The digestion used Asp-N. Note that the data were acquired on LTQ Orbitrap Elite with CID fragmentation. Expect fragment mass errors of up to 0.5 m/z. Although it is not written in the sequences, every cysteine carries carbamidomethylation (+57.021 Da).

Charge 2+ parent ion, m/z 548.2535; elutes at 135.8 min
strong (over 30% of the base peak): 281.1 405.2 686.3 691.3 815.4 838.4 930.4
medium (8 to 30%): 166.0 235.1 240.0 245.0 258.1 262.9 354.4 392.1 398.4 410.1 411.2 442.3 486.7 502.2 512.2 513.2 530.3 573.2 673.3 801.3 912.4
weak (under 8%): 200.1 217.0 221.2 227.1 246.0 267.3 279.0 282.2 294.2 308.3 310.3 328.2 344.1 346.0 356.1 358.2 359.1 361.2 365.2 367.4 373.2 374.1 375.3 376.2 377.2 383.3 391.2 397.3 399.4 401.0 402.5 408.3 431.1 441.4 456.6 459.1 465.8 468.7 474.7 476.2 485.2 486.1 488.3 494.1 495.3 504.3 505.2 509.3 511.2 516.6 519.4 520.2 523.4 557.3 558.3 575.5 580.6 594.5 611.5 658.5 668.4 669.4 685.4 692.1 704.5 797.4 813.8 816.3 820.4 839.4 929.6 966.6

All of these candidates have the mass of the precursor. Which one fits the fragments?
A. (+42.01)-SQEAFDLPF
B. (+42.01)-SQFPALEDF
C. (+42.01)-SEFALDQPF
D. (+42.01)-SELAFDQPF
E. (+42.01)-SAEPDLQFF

Result: B, (+42.01)-SQFPALEDF. b and y ions matched in the spectrum: 7 for A, 15 for B, 5 for C, 5 for D and 5 for E.

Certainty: 99%
Annotation: b7 815.4, y2 281.1, b6 686.3, y6 691.3, b8 930.4, y7 838.4, b3 405.2, b2-H2O 240.0, b5 573.2, y3 410.1, y1 166.0, y3-H2O 392.1, y6-H2O 673.3, b4 502.2, b2 258.1, b8-H2O 912.4, y7-H2O 820.4, b7-H2O 797.4, a3 377.2, b7 13C 816.3, y7 13C 839.4, y6 13C 692.1, b4-NH3 485.2